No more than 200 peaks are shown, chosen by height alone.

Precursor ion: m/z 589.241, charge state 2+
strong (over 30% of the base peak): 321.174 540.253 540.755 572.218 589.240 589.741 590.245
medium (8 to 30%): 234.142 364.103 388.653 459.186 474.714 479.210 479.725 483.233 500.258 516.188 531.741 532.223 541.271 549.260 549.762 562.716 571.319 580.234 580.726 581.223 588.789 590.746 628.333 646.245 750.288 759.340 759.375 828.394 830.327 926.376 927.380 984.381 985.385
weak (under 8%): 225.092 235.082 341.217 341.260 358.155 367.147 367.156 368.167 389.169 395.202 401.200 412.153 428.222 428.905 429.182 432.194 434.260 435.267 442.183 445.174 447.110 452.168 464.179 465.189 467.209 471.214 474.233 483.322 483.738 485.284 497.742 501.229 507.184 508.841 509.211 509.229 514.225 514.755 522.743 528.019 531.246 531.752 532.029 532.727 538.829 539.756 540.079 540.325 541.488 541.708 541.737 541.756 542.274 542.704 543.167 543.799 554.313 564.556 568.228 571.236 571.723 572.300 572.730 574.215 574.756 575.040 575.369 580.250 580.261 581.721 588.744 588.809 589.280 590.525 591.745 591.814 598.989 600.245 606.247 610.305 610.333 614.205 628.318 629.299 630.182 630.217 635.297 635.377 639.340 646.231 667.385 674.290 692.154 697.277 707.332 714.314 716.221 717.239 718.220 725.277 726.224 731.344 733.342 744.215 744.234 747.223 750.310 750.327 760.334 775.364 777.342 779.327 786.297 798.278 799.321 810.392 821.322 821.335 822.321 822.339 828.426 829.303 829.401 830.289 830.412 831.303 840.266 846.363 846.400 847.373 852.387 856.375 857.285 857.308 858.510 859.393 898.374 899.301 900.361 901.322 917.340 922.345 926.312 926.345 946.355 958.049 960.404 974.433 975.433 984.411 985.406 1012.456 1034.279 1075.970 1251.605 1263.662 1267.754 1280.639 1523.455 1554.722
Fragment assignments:
234.142  y2
321.174  y3
434.260  y4
571.319  y5
628.333  y6
759.375  y7
926.376  y8
532.223  y9++
744.234  b6
857.308  b7
516.188  b9++
610.333  y6-H2O
828.394  y8-H3PO4
483.233  y9-H3PO4++
235.082  b2-NH3
452.168  b4-H3PO4
646.245  b6-H3PO4
726.224  b6-H2O
364.103  b6-NH3++
759.340  b7-H3PO4
840.266  b7-NH3
846.363  b8-H3PO4
926.345  b8-H2O
467.209  b9-H3PO4++
507.184  b9-H2O++
540.253  prec-H3PO4++
580.234  prec-H2O++
580.726  prec-NH3++
589.240  prec++
395.202  int GHIS
483.738  y9-H3PO4++ 13C
532.727  y9++ 13C
540.755  prec-H3PO4++ 13C
581.223  prec-NH3++ 13C
581.721  prec-NH3++ 13C2
589.741  prec++ 13C
590.245  prec++ 13C2
590.746  prec++ 13C3
829.401  y8-H3PO4 13C
927.380  y8 13C
Interpretation: NHS[+79.9663]MGHISSK - secure
Elemental formula: C44H73N16O18PS; Calculated monoisotopic mass: 1176.4747 Da; Explained intensity: 48%; Backbone bonds with an ion: 9 of 9; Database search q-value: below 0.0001; Precursor neutral mass: 1176.467 Da

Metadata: organism=Homo sapiens. The digest was prepared with trypsin. MS instrument: autoflex.